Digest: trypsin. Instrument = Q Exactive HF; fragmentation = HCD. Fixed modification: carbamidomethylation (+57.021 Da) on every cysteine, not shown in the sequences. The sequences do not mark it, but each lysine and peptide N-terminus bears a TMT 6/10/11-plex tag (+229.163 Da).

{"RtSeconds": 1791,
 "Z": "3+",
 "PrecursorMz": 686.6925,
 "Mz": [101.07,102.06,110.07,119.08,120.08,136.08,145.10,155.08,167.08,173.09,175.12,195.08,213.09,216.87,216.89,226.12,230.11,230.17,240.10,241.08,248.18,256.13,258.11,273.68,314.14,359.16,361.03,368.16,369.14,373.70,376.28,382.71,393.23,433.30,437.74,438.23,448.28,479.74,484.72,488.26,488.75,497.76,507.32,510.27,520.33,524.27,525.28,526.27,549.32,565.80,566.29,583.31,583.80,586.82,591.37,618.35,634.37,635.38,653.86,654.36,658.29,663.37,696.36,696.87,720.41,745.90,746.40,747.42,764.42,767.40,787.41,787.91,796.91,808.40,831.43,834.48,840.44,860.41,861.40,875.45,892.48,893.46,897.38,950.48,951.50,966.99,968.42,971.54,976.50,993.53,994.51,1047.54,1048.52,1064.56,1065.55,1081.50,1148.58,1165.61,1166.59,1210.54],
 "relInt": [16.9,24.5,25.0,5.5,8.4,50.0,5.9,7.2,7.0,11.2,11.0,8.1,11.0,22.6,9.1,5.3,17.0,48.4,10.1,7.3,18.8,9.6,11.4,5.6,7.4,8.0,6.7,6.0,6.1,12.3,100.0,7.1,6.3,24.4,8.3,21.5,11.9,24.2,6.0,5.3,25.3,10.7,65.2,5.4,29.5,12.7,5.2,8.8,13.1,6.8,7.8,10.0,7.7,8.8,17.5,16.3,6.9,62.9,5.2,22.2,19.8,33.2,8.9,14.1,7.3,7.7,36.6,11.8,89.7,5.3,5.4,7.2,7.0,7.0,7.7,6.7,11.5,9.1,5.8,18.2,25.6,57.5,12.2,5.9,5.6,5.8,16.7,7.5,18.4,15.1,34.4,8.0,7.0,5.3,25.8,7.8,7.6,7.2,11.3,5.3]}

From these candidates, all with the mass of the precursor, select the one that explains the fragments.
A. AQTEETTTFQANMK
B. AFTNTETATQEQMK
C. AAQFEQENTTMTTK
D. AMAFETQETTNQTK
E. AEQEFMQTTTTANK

It's B: AFTNTETATQEQMK. Count of matched b and y ions: 2 for A, 17 for B, 1 for C, 1 for D and 1 for E.

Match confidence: near certain
Peaks accounted for:
- y1, 376.28
- b5, 764.42
- y2, 507.32
- y3, 635.38
- b6, 893.46
- intact tag, 230.17
- b5-H2O, 746.40
- b7, 994.51
- b4, 663.37
- b8, 1065.55
- y5, 892.48
- y6-NH3++, 488.75
- immonium E, 102.06
- y5-NH3++, 438.23
- b7-H2O, 976.50
- b6-H2O, 875.45
- int. TQ, 230.11
- immonium Q, 101.07
- y3-NH3, 618.35
- y6, 993.53
- b3, 549.32
- y7-NH3++, 524.27
- y4-H2O++, 373.70
- b2, 448.28
- int. QE, 258.11
- b9, 1166.59
- int. TA, 173.09
- int. QE-H2O, 240.10
- y8++, 583.31
- immonium F, 120.08
- y5-H2O++, 437.74
- int. TQE, 359.16
- b8-H2O, 1047.54
- b9-H2O, 1148.58
- y8, 1165.61
- int. TA-H2O, 155.08
- y4++, 382.71
- b8-NH3, 1048.52
- int. TA-CO, 145.10
- y7, 1064.56
- y6-H2O++, 488.26